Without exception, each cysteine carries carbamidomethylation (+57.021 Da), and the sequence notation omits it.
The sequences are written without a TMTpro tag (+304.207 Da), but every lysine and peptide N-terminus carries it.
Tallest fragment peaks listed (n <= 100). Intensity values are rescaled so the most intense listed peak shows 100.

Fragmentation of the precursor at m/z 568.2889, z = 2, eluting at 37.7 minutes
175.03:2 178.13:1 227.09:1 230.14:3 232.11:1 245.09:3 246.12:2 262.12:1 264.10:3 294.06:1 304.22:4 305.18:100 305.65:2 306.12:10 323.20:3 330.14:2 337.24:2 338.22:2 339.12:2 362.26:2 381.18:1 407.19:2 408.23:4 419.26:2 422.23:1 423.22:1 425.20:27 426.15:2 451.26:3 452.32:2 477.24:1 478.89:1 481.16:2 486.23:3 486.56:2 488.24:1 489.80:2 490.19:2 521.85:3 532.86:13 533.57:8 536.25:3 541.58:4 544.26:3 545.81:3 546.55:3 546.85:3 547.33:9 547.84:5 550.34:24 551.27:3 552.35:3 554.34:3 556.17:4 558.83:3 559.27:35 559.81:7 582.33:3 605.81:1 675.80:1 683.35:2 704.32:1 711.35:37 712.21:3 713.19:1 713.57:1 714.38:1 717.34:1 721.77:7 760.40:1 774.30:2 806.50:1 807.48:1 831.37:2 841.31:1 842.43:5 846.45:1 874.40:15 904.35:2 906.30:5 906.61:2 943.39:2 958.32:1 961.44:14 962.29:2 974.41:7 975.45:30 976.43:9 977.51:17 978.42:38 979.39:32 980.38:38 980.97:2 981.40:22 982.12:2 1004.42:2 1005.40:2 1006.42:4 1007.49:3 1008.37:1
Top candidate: GGYEYSR
Conf.: 0.99
Modifications: only the fixed ones | Chemical formula: C44[13C]7H75N11[15N]2O16 | Calculated monoisotopic mass: 1134.5630 Da | Mass error: +0.2 ppm | Intensity explained: 23% | Backbone bonds with an ion: 5 of 6 | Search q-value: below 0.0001 | Order not shown by the fragments: G1-G2
Matched peaks: y3 425.20, b2 419.26, b3 582.33, b4 711.35, b5 874.40, b6 961.44, y2-NH3 245.09, y3-NH3 408.23, y4-H2O 536.25, b6-H2O 943.39, precursor-H2O^2+ 559.27, y3 M+1 426.15, b4 M+1 712.21, b6 M+1 962.29

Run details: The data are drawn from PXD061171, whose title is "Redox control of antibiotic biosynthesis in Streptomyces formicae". Biological source: Streptomyces formicae. Conditions of this sample: material: whole-cell biomass; medium: SFM agar; time: 5 days growth. Proteolytic enzyme: trypsin. Instrument = Orbitrap Eclipse; fragmentation = CID. Expect fragment mass errors of up to 0.5 m/z.